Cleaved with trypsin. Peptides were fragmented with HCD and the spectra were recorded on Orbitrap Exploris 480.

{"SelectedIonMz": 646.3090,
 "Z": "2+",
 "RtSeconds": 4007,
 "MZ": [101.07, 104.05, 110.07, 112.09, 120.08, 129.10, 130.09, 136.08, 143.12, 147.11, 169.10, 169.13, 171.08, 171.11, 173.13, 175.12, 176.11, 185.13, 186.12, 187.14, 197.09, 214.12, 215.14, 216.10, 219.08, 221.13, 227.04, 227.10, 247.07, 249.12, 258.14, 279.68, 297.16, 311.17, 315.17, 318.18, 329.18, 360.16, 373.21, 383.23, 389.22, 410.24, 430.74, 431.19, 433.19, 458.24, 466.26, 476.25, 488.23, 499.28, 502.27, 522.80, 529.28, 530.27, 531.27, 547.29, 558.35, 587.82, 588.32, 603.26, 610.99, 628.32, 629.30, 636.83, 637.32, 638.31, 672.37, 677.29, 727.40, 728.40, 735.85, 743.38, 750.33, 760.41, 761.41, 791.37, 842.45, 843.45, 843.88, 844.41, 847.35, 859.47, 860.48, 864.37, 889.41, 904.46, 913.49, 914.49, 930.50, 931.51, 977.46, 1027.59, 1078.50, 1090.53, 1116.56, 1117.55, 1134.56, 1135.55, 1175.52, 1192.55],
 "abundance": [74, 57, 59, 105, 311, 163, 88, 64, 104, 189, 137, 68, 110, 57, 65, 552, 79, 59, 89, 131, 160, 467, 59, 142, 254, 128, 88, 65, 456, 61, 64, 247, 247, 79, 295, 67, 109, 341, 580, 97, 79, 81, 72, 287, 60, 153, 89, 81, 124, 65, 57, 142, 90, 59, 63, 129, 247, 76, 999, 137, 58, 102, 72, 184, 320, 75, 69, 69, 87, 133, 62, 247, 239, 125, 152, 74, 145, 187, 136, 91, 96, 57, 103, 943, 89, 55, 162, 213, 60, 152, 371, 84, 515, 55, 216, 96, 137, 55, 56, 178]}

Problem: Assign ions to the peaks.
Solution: {"147.11": "y1 +K", "373.21": "y3 +PE", "488.23": "y4 +D", "603.26": "y5 +D", "750.33": "y6 +F", "864.37": "y7 +N", "977.46": "y8 +I", "1078.50": "y9 +T", "1192.55": "y10 +N", "214.12": "b2 +VN", "315.17": "b3 +T", "129.10": "y1-H2O", "130.09": "y1-NH3", "258.14": "y2-H2O", "847.35": "y7-NH3", "1175.52": "y10-NH3", "197.09": "b2-NH3", "297.16": "b3-H2O", "410.24": "b4-H2O", "186.12": "a2", "311.17": "internal NTI-H2O", "329.18": "internal NTI", "476.25": "internal TINF", "120.08": "immonium F"}

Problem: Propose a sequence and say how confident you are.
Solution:
1. VNTINFDDPEK - 0.99